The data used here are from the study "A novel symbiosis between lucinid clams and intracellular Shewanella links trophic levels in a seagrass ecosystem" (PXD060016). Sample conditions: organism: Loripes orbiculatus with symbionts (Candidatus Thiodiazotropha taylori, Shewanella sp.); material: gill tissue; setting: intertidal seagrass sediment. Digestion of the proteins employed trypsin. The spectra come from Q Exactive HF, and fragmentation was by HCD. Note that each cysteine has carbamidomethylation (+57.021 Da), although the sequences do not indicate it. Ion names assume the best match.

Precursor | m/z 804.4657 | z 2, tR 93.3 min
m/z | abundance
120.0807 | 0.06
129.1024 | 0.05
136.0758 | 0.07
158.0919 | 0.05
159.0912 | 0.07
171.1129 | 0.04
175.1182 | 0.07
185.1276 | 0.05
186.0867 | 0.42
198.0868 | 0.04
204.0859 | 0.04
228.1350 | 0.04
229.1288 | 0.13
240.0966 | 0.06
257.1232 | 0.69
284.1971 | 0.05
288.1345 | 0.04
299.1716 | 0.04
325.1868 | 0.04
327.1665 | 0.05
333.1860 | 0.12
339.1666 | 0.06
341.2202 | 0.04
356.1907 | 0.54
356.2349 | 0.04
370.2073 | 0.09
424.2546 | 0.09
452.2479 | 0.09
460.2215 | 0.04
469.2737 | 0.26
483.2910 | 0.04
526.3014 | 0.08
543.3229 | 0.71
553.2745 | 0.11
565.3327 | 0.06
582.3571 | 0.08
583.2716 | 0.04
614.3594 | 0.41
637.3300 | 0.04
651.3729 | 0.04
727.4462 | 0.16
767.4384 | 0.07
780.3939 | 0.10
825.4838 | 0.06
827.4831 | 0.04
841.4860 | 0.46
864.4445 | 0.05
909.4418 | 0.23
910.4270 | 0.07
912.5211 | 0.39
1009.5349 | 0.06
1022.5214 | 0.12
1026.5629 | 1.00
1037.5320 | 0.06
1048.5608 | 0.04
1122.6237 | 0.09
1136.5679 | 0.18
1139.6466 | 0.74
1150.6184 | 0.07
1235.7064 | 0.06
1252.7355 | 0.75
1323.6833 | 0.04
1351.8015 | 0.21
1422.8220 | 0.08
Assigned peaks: 158.09 is a2, 171.11 is int AV, 175.12 is y1, 186.09 is b2, 228.14 is int LN, 229.13 is a3, 240.10 is b3-NH3, 257.12 is b3, 284.20 is int AVL, 299.17 is int LNA, 333.19 is y3, 339.17 is b4-NH3, 356.19 is b4, 370.21 is int ANLA, 452.25 is b5-NH3, 469.27 is b5, 526.30 is y5-NH3, 543.32 is y5, 565.33 is b6-NH3, 582.36 is b6, 614.36 is y6, 727.45 is y7, 767.44 is b8, 841.49 is y8, 912.52 is y9, 1009.53 is y10-NH3, 1026.56 is y10, 1122.62 is y11-NH3, 1139.65 is y11, 1235.71 is y12-NH3, 1252.74 is y12, 1351.80 is y13
Best match: NAAVLLNANLAPIGTR
Match probability: 99%
Competing matches: none close
Calculated monoisotopic mass: 1606.9155 Da
Precursor error: +0.8 ppm
Explained intensity: 79%
Cleavages seen: 12 of 15
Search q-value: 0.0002
Order not fixed by the main ion series: N1-A2, P12-I13, G14-T15
Probable second peptide in the scan: IATWNLENLGTYGR (2+, m/z 804.41): 185.13 is b2, 553.27 is y5, 780.39 is y7, 909.44 is y8, 1022.52 is y9, 1136.57 is y10